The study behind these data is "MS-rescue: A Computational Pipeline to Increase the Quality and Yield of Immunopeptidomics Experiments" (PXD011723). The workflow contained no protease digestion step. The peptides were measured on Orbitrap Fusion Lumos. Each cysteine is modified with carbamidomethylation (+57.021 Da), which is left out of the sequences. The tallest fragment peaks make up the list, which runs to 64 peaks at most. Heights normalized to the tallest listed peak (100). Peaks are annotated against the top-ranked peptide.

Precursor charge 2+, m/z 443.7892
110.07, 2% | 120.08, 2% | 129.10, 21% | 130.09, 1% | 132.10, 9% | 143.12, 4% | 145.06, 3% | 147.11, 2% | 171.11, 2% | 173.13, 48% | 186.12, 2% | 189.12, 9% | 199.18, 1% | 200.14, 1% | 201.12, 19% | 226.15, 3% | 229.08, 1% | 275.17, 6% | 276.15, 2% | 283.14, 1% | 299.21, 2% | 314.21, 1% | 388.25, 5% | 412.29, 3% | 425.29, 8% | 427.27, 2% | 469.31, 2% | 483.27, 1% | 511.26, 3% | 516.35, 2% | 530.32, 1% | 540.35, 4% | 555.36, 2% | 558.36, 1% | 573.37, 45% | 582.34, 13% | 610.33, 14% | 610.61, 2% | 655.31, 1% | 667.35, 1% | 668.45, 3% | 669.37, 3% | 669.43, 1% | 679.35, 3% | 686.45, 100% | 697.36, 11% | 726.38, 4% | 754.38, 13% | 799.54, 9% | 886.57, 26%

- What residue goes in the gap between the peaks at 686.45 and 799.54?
  Observed difference: 113.09. Matching residue: leucine or isoleucine (L/I). Residue mass: 113.08.

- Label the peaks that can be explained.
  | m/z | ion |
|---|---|
| 129.10 | y1-H2O |
| 130.09 | y1-NH3 |
| 143.12 | internal-LG-CO |
| 147.11 | y1 |
| 171.11 | internal-LG |
| 173.13 | a2 |
| 186.12 | internal-GK |
| 200.14 | y2-H2O |
| 201.12 | b2 |
| 275.17 | y3 |
| 299.21 | internal-LGK |
| 314.21 | b3 |
| 388.25 | y4 |
| 412.29 | internal-LLGK |
| 516.35 | y5 |
| 573.37 | y6 |
| 669.43 | b7 |
| 686.45 | y7 |
| 799.54 | y8 |
| 886.57 | precursor |

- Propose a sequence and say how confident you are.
  SLLGKIGAK
Estimated confidence: 99%